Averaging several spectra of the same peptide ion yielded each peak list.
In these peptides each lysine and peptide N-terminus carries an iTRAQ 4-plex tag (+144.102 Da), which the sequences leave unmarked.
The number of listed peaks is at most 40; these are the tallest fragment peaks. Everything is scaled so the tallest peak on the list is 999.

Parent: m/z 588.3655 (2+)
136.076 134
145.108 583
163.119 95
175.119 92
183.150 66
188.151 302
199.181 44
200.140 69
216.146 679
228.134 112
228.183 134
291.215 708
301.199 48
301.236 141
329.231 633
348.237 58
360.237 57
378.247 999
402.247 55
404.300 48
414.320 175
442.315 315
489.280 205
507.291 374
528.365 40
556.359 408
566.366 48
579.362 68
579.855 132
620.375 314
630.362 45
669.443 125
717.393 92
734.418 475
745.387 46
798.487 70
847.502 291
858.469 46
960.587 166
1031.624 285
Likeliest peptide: ALLNLESK (99%)
Formula: C47[13C]6H94N12[15N]2O15; Calculated mass: 1174.7165 Da; Explained intensity: 86%; Backbone bonds with an ion: 7 of 7
Fragment assignments:
136.076 134 n/a
145.108 583 intact tag
163.119 95 n/a
175.119 92 n/a
183.150 66 n/a
188.151 302 a1
199.181 44 n/a
200.140 69 internal LN-CO
216.146 679 b1
228.134 112 internal LN
228.183 134 n/a
291.215 708 y1
301.199 48 n/a
301.236 141 a2
329.231 633 b2
348.237 58 n/a
360.237 57 y2-H2O
378.247 999 y2
402.247 55 n/a
404.300 48 n/a
414.320 175 a3
442.315 315 b3
489.280 205 y3-H2O
507.291 374 y3
528.365 40 a4
556.359 408 b4
566.366 48 n/a
579.362 68 precursor-H2O++
579.855 132 precursor-NH3++
620.375 314 y4
630.362 45 n/a
669.443 125 b5
717.393 92 y5-NH3
734.418 475 y5
745.387 46 n/a
798.487 70 b6
847.502 291 y6
858.469 46 n/a
960.587 166 y7
1031.624 285 n/a

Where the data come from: The origin of the sample is Plasmodium falciparum. The method of fragmentation was HCD.